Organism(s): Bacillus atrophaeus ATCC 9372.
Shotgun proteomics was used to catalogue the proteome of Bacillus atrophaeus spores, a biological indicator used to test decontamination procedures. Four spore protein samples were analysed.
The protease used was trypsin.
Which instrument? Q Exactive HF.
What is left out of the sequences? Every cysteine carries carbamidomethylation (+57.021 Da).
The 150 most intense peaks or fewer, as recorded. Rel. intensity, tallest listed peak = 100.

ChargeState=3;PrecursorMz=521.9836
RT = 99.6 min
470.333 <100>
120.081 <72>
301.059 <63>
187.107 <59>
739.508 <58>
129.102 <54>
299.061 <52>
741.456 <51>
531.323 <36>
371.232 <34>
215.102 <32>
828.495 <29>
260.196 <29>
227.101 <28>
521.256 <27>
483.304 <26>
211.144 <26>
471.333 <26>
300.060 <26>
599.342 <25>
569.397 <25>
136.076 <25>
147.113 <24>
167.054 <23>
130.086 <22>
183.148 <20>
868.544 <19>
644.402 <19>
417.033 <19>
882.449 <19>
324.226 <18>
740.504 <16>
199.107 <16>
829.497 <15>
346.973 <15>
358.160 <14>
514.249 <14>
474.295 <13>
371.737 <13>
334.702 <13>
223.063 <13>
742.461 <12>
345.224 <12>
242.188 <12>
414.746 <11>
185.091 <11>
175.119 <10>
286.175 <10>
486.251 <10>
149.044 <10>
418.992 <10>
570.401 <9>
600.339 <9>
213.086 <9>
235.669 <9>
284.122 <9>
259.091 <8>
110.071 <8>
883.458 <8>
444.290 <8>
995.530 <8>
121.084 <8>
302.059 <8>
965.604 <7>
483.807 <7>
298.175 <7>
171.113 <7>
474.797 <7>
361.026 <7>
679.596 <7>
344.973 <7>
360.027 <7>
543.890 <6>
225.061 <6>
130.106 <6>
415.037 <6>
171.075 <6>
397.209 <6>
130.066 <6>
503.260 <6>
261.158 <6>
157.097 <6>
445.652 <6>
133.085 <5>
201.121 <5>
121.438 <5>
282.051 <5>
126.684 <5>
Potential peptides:
1) LKEEVPEGLVPLLK, high
Theoretical neutral mass: 1562.9283 Da
Explained intensity: 38%
Bonds covered: 10 of 13
Residues the ladder does not order: L1-K2, E4-V5, P11-L12
Identified fragments:
129.102 y1-H2O
130.086 y1-NH3
130.106 y1-H2O 13C
147.113 y1
235.669 y4++
242.188 b2
260.196 y2
284.122 internal-PEG
324.226 internal-PLL
358.160 internal-EEV
371.232 b3
397.209 internal-PEGL
470.333 y4
471.333 y4 13C
474.295 y9-H2O++
474.797 y9-H2O++ 13C
483.304 y9++
483.807 y9++ 13C
486.251 internal-KEEV
569.397 y5
570.401 y5 13C
599.342 b5
739.508 y7
868.544 y8
882.449 b8
883.458 b8 13C
965.604 y9
995.530 b9